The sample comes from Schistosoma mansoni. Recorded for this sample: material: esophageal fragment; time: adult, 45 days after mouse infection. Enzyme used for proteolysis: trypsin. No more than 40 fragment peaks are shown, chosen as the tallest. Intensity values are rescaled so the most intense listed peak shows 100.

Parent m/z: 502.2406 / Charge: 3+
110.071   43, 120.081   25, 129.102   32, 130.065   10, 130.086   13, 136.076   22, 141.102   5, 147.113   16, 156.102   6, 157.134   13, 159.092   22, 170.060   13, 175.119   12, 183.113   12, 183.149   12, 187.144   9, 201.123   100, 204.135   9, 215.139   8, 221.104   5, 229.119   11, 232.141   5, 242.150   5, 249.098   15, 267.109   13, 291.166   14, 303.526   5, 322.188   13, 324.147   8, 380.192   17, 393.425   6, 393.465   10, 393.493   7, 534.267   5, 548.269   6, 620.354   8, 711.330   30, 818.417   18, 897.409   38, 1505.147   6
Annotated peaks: y1+ (147.113), y2+ (204.135), y3+ (291.166), y5+ (548.269), y6+ (711.330), y7+ (897.409), b2+ (229.119), y1-H2O+ (129.102), y1-NH3+ (130.086), a2+ (201.123), int(EH-H2O) (249.098), int(EH) (267.109), int(HW) (324.147), int(IEH) (380.192), Imm-H (110.071), Imm-Y (136.076), Imm-W (159.092)
Top hit: DLIEHWYQESGK 99%
Modifications: none | Elemental formula: C68H97N17O22 | Precursor error: +0.4 ppm | Matched intensity: 65% | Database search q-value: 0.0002 | Neutral mass: 1503.700 Da